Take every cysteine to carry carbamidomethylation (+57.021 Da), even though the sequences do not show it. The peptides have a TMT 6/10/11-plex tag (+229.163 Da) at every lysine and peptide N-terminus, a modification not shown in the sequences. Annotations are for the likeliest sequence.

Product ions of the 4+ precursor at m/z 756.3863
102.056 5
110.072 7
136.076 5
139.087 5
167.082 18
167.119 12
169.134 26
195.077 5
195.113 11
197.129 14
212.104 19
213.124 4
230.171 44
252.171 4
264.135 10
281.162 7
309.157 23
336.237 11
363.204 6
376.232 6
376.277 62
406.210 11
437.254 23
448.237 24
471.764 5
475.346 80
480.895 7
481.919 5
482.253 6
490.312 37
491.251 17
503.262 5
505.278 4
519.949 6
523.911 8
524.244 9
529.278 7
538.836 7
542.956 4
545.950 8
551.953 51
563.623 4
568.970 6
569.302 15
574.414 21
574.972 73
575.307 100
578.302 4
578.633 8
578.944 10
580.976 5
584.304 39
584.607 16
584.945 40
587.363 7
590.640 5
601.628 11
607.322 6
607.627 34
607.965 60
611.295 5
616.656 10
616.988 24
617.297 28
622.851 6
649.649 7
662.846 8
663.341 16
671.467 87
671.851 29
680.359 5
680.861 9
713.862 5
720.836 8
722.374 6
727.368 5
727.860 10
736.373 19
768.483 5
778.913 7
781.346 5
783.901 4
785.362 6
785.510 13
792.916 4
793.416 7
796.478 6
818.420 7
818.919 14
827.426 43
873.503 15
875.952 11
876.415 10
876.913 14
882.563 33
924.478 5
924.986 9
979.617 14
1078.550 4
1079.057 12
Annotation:
102.06  imm E
230.17  whole tag
309.16  int PPN
336.24  y4++
376.28  y1
406.21  int PPPN
437.25  b6++
471.76  b7-H3PO4++
475.35  y2
480.90  b10+++
490.31  y7++
503.26  int PPPPN
505.28  int PPNPV
523.91  b11+++
524.24  b11+++ iso1
538.84  y8++
574.41  y3
587.36  y9++
671.47  y4
671.85  b10-H3PO4++
720.84  b10++
736.37  b11-H3PO4++
768.48  y5-NH3
785.36  b11++
785.51  y5
792.92  b12-H3PO4++
793.42  b12-H3PO4++ iso1
873.50  b6
876.42  b13-H3PO4++
876.91  b13-H3PO4++ iso1
882.56  y6
979.62  y7
Call: TGIRTDS[Phospho]REDEIS[Phospho]PPPPNPVVK (near certain)
Modifications: phosphorylation on S7 and phosphorylation on S13
Molecular formula: C119[13C]8H212N32[15N]2O46P2
Error: +6.0 ppm
Share of listed intensity explained: 39%
Backbone bonds with an ion: 12 of 21
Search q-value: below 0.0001
Precursor neutral mass: 3021.516 Da
Residues the ladder does not order: T1-D6, S7-D10, I12-S13

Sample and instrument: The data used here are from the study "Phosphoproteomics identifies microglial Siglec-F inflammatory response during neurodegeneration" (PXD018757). In terms of species, the sample is from Mus musculus. Sample details: method: TMT labelled, phosphopeptide enrichment, LC-MS/MS. The peptides come from proteins digested with trypsin. For these spectra the fragmentation method was HCD.